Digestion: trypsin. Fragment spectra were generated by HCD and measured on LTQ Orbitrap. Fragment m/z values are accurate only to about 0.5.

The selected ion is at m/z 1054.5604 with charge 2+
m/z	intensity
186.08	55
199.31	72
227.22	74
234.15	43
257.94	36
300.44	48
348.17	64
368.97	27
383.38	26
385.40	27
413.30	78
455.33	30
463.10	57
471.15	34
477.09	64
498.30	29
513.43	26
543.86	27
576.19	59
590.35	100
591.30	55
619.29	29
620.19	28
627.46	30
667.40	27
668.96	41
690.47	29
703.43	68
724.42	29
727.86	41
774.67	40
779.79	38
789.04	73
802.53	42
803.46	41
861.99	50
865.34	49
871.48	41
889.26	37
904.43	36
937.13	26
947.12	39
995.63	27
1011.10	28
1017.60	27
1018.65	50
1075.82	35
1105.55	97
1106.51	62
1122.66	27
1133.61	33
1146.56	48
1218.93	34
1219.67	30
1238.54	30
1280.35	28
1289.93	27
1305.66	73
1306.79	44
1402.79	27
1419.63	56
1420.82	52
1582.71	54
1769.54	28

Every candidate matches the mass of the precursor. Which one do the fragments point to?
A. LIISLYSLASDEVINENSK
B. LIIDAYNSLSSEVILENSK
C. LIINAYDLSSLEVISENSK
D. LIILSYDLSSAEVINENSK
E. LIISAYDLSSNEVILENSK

B, sequence LIIDAYNSLSSEVILENSK. Count of matched b and y ions: 8 for A, 15 for B, 9 for C, 10 for D and 12 for E.

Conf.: confident, 99%
Peaks accounted for: 590.35 y(5); 1105.55 y(10); 227.22 b(2); 1305.66 y(12); 199.31 a(2); 703.43 y(6); 348.17 y(3); 477.09 y(4); 1106.51 y(10) iso1; 1419.63 y(13); 1582.71 y(14); 1420.82 y(13) iso1; 1018.65 y(9); 1306.79 y(12) iso1; 234.15 y(2); 802.53 y(7); 455.33 b(4); 498.30 a(5); 1402.79 y(13)-NH3